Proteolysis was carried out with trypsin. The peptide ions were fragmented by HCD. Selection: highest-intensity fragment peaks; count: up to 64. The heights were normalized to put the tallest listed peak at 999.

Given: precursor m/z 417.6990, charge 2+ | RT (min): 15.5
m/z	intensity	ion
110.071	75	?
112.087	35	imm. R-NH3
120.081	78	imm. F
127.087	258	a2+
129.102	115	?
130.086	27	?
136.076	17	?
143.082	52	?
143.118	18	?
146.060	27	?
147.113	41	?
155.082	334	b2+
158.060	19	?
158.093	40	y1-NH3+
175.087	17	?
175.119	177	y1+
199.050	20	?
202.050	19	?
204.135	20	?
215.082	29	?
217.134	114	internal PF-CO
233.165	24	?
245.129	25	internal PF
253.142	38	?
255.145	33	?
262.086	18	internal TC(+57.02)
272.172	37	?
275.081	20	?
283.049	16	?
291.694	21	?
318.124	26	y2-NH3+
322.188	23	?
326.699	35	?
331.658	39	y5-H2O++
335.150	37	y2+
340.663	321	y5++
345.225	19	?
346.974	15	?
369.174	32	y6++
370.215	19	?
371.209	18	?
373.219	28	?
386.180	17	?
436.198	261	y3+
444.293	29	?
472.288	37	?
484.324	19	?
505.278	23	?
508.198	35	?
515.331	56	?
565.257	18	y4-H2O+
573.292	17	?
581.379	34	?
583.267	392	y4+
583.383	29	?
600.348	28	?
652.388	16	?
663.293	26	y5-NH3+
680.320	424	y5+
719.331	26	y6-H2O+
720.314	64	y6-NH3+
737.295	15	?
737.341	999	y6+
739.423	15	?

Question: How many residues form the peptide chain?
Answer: It contains 7 residues.

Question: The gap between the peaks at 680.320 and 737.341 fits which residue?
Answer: The step is 57.021; glycine (G) has residue mass 57.021 and matches it.

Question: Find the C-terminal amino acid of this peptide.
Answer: R, arginine.

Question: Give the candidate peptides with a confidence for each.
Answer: PGPFTC(+57.02)R
Posterior probability: 99%

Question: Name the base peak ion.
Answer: Ion: y6+. m/z: 737.341. Corresponds to the last 6 residues (GPFTCR), charge 1+.

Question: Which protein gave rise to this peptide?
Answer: Alpha-1B-glycoprotein (A1bg, Q19LI2), residues 287 to 293.

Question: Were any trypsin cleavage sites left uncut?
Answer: No.